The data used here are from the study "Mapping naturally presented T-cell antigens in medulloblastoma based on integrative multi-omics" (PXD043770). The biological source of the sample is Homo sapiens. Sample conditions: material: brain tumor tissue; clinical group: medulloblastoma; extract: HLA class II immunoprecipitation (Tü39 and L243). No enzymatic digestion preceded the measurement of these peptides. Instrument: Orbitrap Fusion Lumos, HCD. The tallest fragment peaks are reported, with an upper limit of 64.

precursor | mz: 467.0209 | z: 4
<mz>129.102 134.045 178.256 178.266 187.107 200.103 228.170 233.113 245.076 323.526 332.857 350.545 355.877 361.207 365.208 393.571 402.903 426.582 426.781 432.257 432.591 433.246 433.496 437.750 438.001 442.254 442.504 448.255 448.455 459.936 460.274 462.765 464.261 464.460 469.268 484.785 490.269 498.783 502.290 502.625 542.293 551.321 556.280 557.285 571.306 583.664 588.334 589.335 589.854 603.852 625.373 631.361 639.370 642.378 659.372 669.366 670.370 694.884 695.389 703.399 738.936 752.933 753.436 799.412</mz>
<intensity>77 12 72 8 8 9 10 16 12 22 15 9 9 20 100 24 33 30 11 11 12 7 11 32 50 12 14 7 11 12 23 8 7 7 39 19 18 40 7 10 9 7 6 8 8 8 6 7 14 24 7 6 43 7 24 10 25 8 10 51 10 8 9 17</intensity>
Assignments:
int. AQ	200.103
int. VK	228.170
y2	233.113
b8^3	332.857
y3	361.207
b9^3	365.208
b10^3	402.903
b11^3	426.582
b3-18	432.257
y4	460.274
precursor-17^4	462.765
b12^3	469.268
b8^2	498.783
b13^3	502.290
b13^3 isotope	502.625
y5-17	571.306
y5	588.334
b10^2	603.852
b11^2	639.370
y6	659.372
b12-17^2	694.884
b12-17^2 isotope	695.389
b12^2	703.399
b13^2	752.933
b13^2 isotope	753.436
Peptide call: RRHGRAYVPIAQVKDV (high, 99%)
Formula: C82H137N29O21 | Theoretical neutral mass: 1864.0544 Da | Precursor mass error: +0.1 ppm | Matched intensity: 47% | Bonds covered: 7 of 15 | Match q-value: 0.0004 | Residues the ladder does not order: R1-V8, D15-V16